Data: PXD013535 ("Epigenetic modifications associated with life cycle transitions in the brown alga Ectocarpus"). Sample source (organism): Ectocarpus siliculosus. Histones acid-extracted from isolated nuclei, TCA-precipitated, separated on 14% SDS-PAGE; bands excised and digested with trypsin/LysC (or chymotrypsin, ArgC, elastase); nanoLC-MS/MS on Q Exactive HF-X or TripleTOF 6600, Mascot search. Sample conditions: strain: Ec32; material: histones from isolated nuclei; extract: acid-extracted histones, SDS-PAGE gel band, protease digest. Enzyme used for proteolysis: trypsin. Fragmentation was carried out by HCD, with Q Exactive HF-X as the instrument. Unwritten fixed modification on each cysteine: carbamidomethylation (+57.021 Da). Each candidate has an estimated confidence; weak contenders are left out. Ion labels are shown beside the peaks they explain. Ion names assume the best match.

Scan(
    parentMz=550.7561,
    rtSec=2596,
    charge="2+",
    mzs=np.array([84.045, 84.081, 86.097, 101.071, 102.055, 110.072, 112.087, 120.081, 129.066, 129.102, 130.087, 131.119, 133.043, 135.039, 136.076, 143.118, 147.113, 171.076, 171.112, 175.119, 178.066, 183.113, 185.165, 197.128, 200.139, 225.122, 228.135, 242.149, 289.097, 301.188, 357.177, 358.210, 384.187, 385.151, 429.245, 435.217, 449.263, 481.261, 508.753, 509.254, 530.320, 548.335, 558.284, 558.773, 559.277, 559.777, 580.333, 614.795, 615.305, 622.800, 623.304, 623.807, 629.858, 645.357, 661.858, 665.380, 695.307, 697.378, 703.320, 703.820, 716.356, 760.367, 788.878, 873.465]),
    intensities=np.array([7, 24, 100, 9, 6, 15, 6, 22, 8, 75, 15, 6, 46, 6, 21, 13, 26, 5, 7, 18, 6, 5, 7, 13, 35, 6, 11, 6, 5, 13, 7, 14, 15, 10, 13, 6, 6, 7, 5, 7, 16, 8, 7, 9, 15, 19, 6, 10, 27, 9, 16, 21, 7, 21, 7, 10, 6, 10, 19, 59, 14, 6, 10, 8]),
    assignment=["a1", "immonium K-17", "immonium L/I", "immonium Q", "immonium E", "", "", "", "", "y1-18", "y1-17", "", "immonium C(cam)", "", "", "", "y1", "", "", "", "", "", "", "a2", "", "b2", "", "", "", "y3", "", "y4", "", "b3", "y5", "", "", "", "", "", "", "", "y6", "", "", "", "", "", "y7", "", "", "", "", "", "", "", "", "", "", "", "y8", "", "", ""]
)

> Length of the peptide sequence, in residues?
Number of residues: 11.

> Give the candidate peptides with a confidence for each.
[Gln->pyro-Glu]-QLCTGEAGPGK [99%]

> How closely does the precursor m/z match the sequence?
The theoretical m/z is 550.7557, which gives an error of +0.8 ppm.

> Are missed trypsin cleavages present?
None were missed.

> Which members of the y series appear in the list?
y1, y3, y4, y5, y6, y7 and y8.

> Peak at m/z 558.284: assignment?
m/z 558.284, ion y6, the last 6 residues (EAGPGK), charge 1+.